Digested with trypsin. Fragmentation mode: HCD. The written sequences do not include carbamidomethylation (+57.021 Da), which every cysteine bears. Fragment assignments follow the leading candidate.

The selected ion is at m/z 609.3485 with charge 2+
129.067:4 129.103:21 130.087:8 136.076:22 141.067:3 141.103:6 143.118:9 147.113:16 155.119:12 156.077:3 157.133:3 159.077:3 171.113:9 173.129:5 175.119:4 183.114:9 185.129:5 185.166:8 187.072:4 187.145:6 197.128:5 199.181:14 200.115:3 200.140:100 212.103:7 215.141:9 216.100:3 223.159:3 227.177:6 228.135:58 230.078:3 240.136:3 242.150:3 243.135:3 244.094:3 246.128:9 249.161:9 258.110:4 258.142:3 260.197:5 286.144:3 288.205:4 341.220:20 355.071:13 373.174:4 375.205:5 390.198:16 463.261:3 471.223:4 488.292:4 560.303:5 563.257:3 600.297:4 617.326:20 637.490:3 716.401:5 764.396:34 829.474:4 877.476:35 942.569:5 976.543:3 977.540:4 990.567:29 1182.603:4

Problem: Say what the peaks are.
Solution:
| m/z | ion |
|---|---|
| 147.113 | y1 +K |
| 390.198 | y3 +NE |
| 560.303 | y5 +GI |
| 617.326 | y6 +G |
| 764.396 | y7 +F |
| 877.476 | y8 +I |
| 990.567 | y9 +I |
| 228.135 | b2 +NI |
| 341.220 | b3 +I |
| 129.103 | y1-H2O |
| 130.087 | y1-NH3 |
| 258.142 | y2-H2O |
| 373.174 | y3-NH3 |
| 600.297 | y6-NH3 |
| 200.140 | a2 |
| 143.118 | int. GI-CO |
| 171.113 | int. GI |
| 199.181 | int. II-CO |
| 216.100 | int. NE-CO |
| 227.177 | int. II |
| 244.094 | int. NE |
| 375.205 | int. IFGG |

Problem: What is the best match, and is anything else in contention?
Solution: NIIIFGGINEK
Probability: 0.99

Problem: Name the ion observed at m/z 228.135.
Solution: m/z 228.135 corresponds to b2, i.e. the first 2 residues (NI), charge 1+.

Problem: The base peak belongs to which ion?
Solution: The m/z 200.140 peak is a2, meaning the first 2 residues (NI), charge 1+, minus CO.

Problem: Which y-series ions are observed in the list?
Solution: y1, y3, y5, y6, y7, y8 and y9.

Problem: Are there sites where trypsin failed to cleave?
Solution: No site was missed.